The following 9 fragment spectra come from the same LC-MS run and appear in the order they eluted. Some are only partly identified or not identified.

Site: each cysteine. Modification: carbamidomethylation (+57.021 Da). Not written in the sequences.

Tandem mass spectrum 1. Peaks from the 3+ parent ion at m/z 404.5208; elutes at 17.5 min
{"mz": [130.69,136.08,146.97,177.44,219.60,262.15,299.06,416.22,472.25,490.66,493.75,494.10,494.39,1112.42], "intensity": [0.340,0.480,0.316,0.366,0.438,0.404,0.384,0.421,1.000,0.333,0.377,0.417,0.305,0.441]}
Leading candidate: RVSEMEM(ox)ASR
Confidence: long shot
Other possibilities: RVSEM(ox)EMASR [long shot]
Same sequence; the site is what is uncertain.
Peak labels under the best match: 262.15 (y2), 472.25 (b4), 416.22 (y4-CH4SO)

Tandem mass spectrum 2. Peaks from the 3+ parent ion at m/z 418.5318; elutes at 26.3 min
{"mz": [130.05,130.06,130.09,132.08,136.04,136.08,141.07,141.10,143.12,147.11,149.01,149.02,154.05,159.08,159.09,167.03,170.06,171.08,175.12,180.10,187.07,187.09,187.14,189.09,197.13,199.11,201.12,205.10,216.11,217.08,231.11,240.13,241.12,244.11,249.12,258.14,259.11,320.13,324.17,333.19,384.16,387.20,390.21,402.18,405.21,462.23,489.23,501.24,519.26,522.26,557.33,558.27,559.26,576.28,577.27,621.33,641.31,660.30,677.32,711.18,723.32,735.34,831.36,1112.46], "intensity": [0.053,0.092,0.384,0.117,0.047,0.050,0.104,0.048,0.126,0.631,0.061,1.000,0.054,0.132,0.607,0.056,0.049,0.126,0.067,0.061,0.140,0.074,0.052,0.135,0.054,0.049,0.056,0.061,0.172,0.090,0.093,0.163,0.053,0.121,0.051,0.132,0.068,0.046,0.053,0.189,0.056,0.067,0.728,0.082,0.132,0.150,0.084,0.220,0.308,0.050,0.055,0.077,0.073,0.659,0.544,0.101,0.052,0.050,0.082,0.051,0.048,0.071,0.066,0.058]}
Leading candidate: KEFGDTGEGWK
Confidence: near certain
Chemical formula: C56H80N14O19
Explained intensity: 66%
Backbone bonds with an ion: 9 of 10
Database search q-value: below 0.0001
Order not shown by the fragments: K1-E2
Peak labels: 147.11 (y1), 333.19 (y2), 390.21 (y3), 519.26 (y4), 576.28 (y5), 677.32 (y6), 258.14 (b2), 405.21 (b3), 462.23 (b4), 577.27 (b5), 735.34 (b7), 130.09 (y1-NH3), 501.24 (y4-H2O), 558.27 (y5-H2O), 831.36 (y8-H2O), 240.13 (b2-H2O), 241.12 (b2-NH3), 387.20 (b3-H2O), 660.30 (b6-H2O), 141.07 (int(TG-H2O)), 159.08 (int(TG)), 187.07 (int(GE)), 189.09 (int(DT-CO)), 205.10 (int(FG)), 216.11 (int(GW-CO)), 217.08 (int(DT)), 244.11 (int(GW)), 320.13 (int(FGD)), 159.09 (Imm-W)

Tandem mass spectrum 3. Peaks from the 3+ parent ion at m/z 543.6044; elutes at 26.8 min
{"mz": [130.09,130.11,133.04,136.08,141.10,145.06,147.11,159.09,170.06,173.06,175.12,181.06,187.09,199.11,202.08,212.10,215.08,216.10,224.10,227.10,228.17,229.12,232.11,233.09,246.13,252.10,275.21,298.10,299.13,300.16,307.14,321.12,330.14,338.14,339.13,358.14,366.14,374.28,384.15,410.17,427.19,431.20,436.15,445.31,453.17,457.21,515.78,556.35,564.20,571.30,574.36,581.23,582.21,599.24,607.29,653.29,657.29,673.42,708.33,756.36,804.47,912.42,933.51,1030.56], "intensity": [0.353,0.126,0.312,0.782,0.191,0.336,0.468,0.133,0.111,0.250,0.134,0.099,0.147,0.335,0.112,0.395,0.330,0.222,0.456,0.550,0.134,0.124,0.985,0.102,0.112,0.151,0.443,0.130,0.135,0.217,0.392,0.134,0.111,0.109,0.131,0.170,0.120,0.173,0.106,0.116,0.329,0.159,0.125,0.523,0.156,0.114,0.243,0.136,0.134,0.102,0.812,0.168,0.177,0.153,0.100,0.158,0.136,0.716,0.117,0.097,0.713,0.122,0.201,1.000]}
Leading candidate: DGPNSQPEMVEAVKK
Confidence: near certain
Chemical formula: C68H113N19O25S
Explained intensity: 66%
Backbone bonds with an ion: 11 of 14
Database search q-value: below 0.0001
Order not shown by the fragments: D1-G2, P3-N4, S5-Q6
Peak labels: 147.11 (y1), 275.21 (y2), 374.28 (y3), 445.31 (y4), 574.36 (y5), 673.42 (y6), 804.47 (y7), 933.51 (y8), 1030.56 (y9), 515.78 (y9++), 173.06 (b2), 384.15 (b4), 599.24 (b6), 130.09 (y1-NH3), 556.35 (y5-H2O), 571.30 (y10-NH3++), 252.10 (b3-H2O), 366.14 (b4-H2O), 453.17 (b5-H2O), 581.23 (b6-H2O), 582.21 (b6-NH3), 145.06 (a2), 199.11 (int(PE-CO)), 202.08 (int(NS)), 212.10 (int(PN)), 216.10 (int(SQ)), 227.10 (int(PE)), 228.17 (int(VK)), 229.12 (int(VE)), 299.13 (int(PNS)), 300.16 (int(VEA)), 330.14 (int(NSQ)), 358.14 (int(PEM)), 427.19 (int(PNSQ)), 431.20 (int(MVEA)), 457.21 (int(PEMV)), 653.29 (int(PNSQPE)), 657.29 (int(PEMVEA))

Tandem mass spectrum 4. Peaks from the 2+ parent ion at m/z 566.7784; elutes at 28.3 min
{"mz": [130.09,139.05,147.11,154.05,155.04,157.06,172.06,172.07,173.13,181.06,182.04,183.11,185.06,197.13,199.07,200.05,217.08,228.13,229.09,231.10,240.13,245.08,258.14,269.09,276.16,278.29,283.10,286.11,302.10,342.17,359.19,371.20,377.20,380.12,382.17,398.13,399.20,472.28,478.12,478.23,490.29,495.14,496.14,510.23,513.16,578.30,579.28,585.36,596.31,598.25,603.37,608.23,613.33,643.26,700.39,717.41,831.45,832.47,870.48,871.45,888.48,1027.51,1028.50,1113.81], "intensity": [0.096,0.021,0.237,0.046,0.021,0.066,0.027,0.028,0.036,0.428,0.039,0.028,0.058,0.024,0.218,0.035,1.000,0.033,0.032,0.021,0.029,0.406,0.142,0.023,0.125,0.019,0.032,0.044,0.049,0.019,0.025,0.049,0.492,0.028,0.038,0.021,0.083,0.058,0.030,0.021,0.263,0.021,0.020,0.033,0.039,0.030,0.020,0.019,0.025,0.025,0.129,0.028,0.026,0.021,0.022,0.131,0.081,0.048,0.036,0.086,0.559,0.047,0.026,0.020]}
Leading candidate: DEGNNLLTEK
Confidence: near certain
Chemical formula: C46H77N13O20
Explained intensity: 71%
Backbone bonds with an ion: 8 of 9
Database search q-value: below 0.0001
Order not shown by the fragments: D1-E2
Peak labels: 147.11 (y1), 276.16 (y2), 377.20 (y3), 490.29 (y4), 603.37 (y5), 717.41 (y6), 831.45 (y7), 888.48 (y8), 245.08 (b2), 302.10 (b3), 643.26 (b6), 130.09 (y1-NH3), 258.14 (y2-H2O), 359.19 (y3-H2O), 472.28 (y4-H2O), 585.36 (y5-H2O), 700.39 (y6-NH3), 871.45 (y8-NH3), 398.13 (b4-H2O), 513.16 (b5-NH3), 217.08 (a2), 172.07 (int(GN)), 228.13 (int(NL)), 229.09 (int(NN)), 231.10 (int(TE)), 286.11 (int(GNN)), 399.20 (int(GNNL))

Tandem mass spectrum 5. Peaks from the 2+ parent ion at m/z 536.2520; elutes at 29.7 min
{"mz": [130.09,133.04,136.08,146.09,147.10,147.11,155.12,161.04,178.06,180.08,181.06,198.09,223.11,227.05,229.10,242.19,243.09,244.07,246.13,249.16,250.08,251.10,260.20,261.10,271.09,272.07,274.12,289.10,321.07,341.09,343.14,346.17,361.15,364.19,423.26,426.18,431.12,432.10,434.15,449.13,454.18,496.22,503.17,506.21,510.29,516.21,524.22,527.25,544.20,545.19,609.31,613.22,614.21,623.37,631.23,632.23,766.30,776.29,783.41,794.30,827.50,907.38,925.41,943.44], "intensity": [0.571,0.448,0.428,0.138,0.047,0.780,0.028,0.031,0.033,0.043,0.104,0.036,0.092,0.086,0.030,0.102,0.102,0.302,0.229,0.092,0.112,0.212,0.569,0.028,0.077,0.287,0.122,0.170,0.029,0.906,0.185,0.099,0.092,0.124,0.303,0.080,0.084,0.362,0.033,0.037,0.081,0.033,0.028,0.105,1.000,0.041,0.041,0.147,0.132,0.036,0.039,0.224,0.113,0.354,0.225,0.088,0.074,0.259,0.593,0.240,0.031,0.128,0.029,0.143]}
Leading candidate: QCCISYLK
Confidence: near certain
Chemical formula: C45H74N12O14S2
Explained intensity: 72%
Backbone bonds with an ion: 7 of 7
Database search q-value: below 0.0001
Order not shown by the fragments: none
Peak labels: 147.11 (y1), 260.20 (y2), 423.26 (y3), 510.29 (y4), 623.37 (y5), 783.41 (y6), 943.44 (y7), 289.10 (b2), 449.13 (b3), 130.09 (y1-NH3), 242.19 (y2-H2O), 271.09 (b2-H2O), 272.07 (b2-NH3), 431.12 (b3-H2O), 432.10 (b3-NH3), 544.20 (b4-H2O), 545.19 (b4-NH3), 631.23 (b5-H2O), 794.30 (b6-H2O), 907.38 (b7-H2O), 261.10 (a2), 527.25 (precursor-H2O++), 223.11 (int(SY-CO)), 246.13 (int(CI-CO)), 251.10 (int(SY)), 274.12 (int(CI)), 321.07 (int(CC)), 343.14 (int(CIS-H2O)), 346.17 (int(ISY-H2O)), 361.15 (int(CIS)), 364.19 (int(ISY)), 434.15 (int(CCI)), 524.22 (int(CISY)), 133.04 (Imm-C(cam)), 136.08 (Imm-Y)

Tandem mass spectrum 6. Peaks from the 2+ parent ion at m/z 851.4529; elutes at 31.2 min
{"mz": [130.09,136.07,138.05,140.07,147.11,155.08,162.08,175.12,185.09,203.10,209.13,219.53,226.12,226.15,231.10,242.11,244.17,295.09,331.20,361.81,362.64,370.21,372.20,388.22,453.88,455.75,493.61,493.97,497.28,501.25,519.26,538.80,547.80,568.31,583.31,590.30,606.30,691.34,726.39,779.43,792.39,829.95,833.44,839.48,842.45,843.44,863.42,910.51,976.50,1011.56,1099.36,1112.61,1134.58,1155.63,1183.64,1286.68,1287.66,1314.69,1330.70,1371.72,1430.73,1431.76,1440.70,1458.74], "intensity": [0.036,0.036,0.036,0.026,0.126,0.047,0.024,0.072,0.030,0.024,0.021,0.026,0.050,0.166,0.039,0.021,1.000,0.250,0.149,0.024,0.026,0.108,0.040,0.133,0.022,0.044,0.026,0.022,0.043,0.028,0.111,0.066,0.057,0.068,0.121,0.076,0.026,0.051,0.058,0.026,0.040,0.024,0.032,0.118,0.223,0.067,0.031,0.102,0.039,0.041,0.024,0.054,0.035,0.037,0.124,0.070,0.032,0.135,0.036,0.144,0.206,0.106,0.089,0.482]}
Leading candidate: RSQPVSAIATTAMGSPK
Confidence: near certain
Chemical formula: C71H124N22O24S
Explained intensity: 76%
Backbone bonds with an ion: 12 of 16
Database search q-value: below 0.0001
Order not shown by the fragments: R1-Q3, P4-V5, S6-A7
Peak labels: 147.11 (y1), 244.17 (y2), 331.20 (y3), 388.22 (y4), 519.26 (y5), 590.30 (y6), 691.34 (y7), 792.39 (y8), 863.42 (y9), 976.50 (y10), 1134.58 (y12), 1330.70 (y14), 372.20 (b3), 568.31 (b5), 726.39 (b7), 839.48 (b8), 910.51 (b9), 455.75 (b9++), 1011.56 (b10), 1112.61 (b11), 1183.64 (b12), 1314.69 (b13), 1371.72 (b14), 1458.74 (b15), 130.09 (y1-NH3), 226.15 (y2-H2O), 370.21 (y4-H2O), 501.25 (y5-H2O), 497.28 (b10-H2O++), 547.80 (b11-H2O++), 583.31 (b12-H2O++), 1440.70 (b15-H2O), 1286.68 (a13), 842.45 (precursor-H2O++), 185.09 (int(SP)), 203.10 (int(TT)), 226.12 (int(QP)), 242.11 (int(GSP))

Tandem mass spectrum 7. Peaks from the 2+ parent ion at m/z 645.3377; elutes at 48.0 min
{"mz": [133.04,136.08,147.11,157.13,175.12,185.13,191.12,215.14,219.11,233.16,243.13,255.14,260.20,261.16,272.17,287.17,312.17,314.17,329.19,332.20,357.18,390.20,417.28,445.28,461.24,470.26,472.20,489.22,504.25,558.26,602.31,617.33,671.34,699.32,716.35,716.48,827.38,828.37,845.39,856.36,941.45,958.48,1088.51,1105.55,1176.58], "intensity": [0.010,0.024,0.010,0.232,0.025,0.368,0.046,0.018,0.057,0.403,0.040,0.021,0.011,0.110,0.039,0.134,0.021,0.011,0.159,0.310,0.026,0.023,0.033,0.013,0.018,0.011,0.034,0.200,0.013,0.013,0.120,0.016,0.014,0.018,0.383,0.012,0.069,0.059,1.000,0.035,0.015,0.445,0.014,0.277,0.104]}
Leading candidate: LAFIENLCGPR
Confidence: near certain
Chemical formula: C57H92N16O16S
Explained intensity: 95%
Backbone bonds with an ion: 10 of 10
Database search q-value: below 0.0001
Order not shown by the fragments: none
Peak labels: 175.12 (y1), 272.17 (y2), 329.19 (y3), 489.22 (y4), 602.31 (y5), 716.35 (y6), 845.39 (y7), 958.48 (y8), 1105.55 (y9), 1176.58 (y10), 185.13 (b2), 332.20 (b3), 445.28 (b4), 255.14 (y2-NH3), 312.17 (y3-NH3), 472.20 (y4-NH3), 699.32 (y6-NH3), 827.38 (y7-H2O), 828.37 (y7-NH3), 941.45 (y8-NH3), 1088.51 (y9-NH3), 671.34 (b6-NH3), 157.13 (a2), 417.28 (a4), 191.12 (int(AF-CO)), 215.14 (int(IE-CO)), 219.11 (int(AF)), 233.16 (int(FI-CO)), 243.13 (int(IE)), 261.16 (int(FI)), 357.18 (int(IEN)), 390.20 (int(FIE)), 461.24 (int(AFIE)), 470.26 (int(IENL)), 504.25 (int(FIEN)), 133.04 (Imm-C(cam))

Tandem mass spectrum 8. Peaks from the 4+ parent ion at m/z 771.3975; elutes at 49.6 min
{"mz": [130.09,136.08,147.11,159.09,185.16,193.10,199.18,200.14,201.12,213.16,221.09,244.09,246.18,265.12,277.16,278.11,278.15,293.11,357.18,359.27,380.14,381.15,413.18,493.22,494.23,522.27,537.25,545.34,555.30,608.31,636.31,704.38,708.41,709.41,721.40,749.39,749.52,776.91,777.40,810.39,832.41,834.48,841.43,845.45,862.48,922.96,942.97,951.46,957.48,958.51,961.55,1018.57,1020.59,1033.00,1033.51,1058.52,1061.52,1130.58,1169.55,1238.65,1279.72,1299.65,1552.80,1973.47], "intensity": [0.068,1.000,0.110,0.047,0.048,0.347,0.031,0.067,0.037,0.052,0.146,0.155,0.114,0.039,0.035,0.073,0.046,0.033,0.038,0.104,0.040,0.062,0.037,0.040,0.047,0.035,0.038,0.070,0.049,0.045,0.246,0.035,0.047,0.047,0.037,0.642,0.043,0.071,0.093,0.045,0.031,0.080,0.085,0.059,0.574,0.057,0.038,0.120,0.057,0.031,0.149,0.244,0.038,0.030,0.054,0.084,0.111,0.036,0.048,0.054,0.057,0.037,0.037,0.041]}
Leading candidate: NLDHGVLLVGYGYEGTDSNKNKYWLVK
Confidence: near certain
Chemical formula: C141H212N36O42
Explained intensity: 80%
Backbone bonds with an ion: 16 of 26
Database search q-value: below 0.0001
Order not shown by the fragments: N1-G5, G15-D17, S18-K22
Peak labels: 147.11 (y1), 246.18 (y2), 359.27 (y3), 545.34 (y4), 708.41 (y5), 1279.72 (y10), 776.91 (y13++), 841.43 (y14++), 922.96 (y15++), 951.46 (y16++), 1033.00 (y17++), 1061.52 (y18++), 537.25 (b5), 636.31 (b6), 749.39 (b7), 862.48 (b8), 961.55 (b9), 1018.57 (b10), 1238.65 (b12), 130.09 (y1-NH3), 845.45 (b8-NH3), 200.14 (a2), 608.31 (a6), 721.40 (a7), 834.48 (a8), 185.16 (int(VL-CO)), 193.10 (int(GY-CO)), 213.16 (int(VL)), 221.09 (int(GY)), 265.12 (int(YE-CO)), 278.11 (int(GYG)), 293.11 (int(YE)), 136.08 (Imm-Y), 159.09 (Imm-W), 777.40 (y13++ isotope), 1033.51 (y17++ isotope)

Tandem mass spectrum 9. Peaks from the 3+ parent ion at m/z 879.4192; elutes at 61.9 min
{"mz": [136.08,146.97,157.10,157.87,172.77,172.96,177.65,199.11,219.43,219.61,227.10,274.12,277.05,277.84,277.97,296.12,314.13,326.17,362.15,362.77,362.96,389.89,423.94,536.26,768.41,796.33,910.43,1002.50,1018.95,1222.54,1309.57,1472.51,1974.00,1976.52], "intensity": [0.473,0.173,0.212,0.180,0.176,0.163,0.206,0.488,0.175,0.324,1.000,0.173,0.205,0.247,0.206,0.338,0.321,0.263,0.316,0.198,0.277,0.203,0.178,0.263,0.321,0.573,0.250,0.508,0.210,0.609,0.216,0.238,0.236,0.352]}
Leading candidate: LGPCLQVYAPEVSPESIMECATGK
Confidence: very likely
Chemical formula: C113H182N28O38S3
Explained intensity: 38%
Backbone bonds with an ion: 6 of 23
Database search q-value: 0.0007
Order not shown by the fragments: L1-V7, Y8-A9, P10-V12, P14-I17, M18-E19, C20-K24
Peak labels: 536.26 (y5), 796.33 (y7), 1222.54 (y11), 1309.57 (y12), 768.41 (b7), 1002.50 (b9), 296.12 (int(SPE-H2O)), 314.13 (int(SPE)), 326.17 (int(PEV)), 136.08 (Imm-Y)

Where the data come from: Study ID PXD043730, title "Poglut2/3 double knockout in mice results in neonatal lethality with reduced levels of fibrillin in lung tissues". The analysed material came from Mus musculus. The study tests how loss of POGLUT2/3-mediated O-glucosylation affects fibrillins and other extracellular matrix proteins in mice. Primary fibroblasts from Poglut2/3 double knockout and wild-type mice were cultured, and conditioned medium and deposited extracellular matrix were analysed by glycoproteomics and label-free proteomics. Enzyme: trypsin. Instrument: Q Exactive; fragmentation: HCD.